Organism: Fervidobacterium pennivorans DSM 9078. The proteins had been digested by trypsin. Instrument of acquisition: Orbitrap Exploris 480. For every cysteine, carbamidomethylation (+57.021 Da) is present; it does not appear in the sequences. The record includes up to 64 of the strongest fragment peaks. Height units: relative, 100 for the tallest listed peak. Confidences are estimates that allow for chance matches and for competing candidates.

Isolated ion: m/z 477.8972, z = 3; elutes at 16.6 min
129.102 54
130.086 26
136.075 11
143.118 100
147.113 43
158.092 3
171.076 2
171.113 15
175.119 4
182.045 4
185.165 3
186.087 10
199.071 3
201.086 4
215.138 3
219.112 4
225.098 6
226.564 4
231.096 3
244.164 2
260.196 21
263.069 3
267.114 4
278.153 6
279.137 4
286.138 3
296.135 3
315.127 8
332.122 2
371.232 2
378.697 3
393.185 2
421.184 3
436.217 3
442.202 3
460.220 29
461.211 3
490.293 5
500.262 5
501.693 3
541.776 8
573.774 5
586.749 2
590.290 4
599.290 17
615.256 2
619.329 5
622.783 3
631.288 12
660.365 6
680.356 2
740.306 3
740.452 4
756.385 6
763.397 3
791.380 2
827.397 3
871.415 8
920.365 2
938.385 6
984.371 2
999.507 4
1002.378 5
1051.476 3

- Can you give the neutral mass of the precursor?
  From (m/z − 1.00728) × 3 we get 1430.670 Da.

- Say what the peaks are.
  129.102 y1-H2O+, 130.086 y1-NH3+, 143.118 a2+, 147.113 y1+, 171.113 b2+, 231.096 int ET, 260.196 y2+, 263.069 int DM(+15.99), 286.138 b3+, 371.232 y3-H2O+, 378.697 y6++, 436.217 y7++, 490.293 y4+, 500.262 y8++, 541.776 y9-CH4SO++, 573.774 y9++, 586.749 b10++, 599.290 y10-CH4SO++, 619.329 y5+, 622.783 y10-NH3++, 631.288 y10++, 756.385 y6+, 871.415 y7+, 999.507 y8+

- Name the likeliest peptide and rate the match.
  GLDM(+15.99)KDHETEIK 99%

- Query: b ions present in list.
  b2, b3 and b10.